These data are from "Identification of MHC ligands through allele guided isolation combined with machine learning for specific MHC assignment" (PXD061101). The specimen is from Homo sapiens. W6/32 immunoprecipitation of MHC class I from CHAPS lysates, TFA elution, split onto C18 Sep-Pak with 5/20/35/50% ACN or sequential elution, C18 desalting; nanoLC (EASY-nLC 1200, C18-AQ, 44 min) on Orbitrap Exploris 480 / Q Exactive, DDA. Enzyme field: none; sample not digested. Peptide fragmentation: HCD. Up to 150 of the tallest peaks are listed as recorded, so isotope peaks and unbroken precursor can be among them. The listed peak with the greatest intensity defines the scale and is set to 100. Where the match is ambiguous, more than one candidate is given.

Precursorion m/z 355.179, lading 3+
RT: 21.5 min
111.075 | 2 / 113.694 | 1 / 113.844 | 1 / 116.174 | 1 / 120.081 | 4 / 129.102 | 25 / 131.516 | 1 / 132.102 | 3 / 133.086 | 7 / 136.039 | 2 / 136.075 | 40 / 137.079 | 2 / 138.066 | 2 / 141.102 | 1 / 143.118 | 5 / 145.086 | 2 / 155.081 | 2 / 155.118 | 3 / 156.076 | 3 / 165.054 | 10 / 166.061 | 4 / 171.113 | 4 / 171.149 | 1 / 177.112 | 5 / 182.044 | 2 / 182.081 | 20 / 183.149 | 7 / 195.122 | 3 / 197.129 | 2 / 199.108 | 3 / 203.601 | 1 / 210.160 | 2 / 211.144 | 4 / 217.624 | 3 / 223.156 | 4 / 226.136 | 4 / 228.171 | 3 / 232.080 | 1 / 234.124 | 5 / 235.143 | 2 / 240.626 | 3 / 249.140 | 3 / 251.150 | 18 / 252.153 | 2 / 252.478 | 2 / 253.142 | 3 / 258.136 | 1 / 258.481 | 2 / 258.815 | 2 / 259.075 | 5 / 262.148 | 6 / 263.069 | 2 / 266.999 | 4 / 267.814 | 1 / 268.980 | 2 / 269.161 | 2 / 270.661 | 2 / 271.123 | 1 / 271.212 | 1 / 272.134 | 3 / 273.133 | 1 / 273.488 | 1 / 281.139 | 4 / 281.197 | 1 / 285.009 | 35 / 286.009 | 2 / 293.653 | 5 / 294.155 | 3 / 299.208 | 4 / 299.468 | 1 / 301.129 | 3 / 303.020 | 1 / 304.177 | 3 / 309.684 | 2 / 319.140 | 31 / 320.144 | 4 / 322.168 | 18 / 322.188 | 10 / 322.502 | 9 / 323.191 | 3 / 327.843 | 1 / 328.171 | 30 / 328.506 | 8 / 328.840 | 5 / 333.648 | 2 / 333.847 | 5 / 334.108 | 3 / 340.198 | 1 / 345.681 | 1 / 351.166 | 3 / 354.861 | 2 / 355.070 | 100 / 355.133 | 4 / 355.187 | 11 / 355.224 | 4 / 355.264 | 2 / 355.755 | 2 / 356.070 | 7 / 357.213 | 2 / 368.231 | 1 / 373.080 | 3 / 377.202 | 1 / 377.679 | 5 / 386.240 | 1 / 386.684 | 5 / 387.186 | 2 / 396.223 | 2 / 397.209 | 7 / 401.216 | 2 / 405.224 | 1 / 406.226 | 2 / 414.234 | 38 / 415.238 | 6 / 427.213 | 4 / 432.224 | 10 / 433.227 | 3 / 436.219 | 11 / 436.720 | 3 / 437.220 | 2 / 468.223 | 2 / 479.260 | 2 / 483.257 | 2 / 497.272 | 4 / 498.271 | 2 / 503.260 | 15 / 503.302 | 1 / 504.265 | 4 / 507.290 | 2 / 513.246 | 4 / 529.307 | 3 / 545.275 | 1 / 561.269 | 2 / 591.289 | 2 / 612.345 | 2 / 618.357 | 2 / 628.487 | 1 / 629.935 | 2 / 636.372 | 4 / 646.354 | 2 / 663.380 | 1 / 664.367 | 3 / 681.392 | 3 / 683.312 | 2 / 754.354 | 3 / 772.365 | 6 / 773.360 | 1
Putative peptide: KVADM(+15.99)ALHY
Probability correct: 99%
Modified residues: oxidation on M5
Chemical formula: C47H74N12O14S
Calculated monoisotopic mass: 1062.5168 Da
Matched intensity: 32%
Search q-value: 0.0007
From protein: T-complex protein 1 subunit theta (CCT8, P50990)
Location: 296-304
Organism: Homo sapiens
Observed mass: 1062.515 Da
Order not fixed by the main ion series: K1-V2
Marked peaks:
182.081  y1
319.140  y2
432.224  y3
503.260  y4
228.171  b2
299.208  b3
414.234  b4
561.269  b5
281.139  b5++
301.129  y2-H2O
772.365  y7-CH4SO
210.160  b2-H2O
211.144  b2-NH3
281.197  b3-H2O
141.102  b3-H2O++
396.223  b4-H2O
397.209  b4-NH3
199.108  b4-NH3++
497.272  b5-CH4SO
272.134  b5-H2O++
681.392  b7-CH4SO
271.212  a3
386.240  a4
333.847  p-CH4SO+++
322.188  internal-ALH
334.108  internal-ADM(+15.99)
136.075  Imm-Y
137.079  Imm-Y 13C
320.144  y2 13C
323.191  internal-ALH 13C
415.238  b4 13C
433.227  y3 13C
498.271  b5-CH4SO 13C
504.265  y4 13C